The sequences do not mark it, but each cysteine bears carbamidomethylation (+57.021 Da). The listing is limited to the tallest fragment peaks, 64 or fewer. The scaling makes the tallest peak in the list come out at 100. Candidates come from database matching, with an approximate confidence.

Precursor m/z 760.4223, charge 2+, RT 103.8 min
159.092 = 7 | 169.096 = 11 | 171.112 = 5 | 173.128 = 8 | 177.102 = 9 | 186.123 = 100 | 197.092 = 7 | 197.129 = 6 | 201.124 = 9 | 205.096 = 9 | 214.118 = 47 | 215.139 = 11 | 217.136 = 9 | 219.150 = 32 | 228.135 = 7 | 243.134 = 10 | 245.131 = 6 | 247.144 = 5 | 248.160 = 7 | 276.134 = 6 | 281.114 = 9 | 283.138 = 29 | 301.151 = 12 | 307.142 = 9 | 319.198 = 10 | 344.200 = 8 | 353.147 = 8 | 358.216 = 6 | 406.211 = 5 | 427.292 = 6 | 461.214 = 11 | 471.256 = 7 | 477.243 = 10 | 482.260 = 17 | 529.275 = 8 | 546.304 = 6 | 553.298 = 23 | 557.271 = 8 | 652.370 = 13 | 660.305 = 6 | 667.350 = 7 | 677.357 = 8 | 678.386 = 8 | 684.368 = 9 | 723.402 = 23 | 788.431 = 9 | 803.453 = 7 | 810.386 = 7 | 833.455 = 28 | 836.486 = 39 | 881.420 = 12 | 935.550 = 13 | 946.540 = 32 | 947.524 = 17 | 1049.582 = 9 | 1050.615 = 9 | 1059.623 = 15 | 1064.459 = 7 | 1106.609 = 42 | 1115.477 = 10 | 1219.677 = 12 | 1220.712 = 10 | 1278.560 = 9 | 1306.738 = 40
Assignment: NVSLGNVLAVAYATK
Certainty: 0.99
Alternative assignments: none
Modified residues: none
Elemental formula: C68H114N18O21
Monoisotopic mass: 1518.8406 Da
Precursor mass error: -6.9 ppm
Intensity explained: 51%
Annotation: 186.123 = a2, 214.118 = b2, 1106.609 = y11, 1306.738 = y13, 836.486 = y8, 283.138 = b3-H2O, 723.402 = y7, 553.298 = y5, 482.260 = y4, 935.550 = y9, 652.370 = y6, 301.151 = b3, 319.198 = y3, 201.124 = internal SL, 684.368 = b7, 173.128 = internal SL-CO, 248.160 = y2, 197.092 = b2-NH3, 471.256 = b5, 171.112 = internal LG

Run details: The origin of the sample is Cricetulus griseus. Conditions of this sample: strain: CHO-K1 (monoclonal antibody producing); material: cells; medium: SFM-II; treatment: 37 °C (no shift). Digestion: trypsin. The measurements used Orbitrap Eclipse as the mass spectrometer and HCD for fragmentation.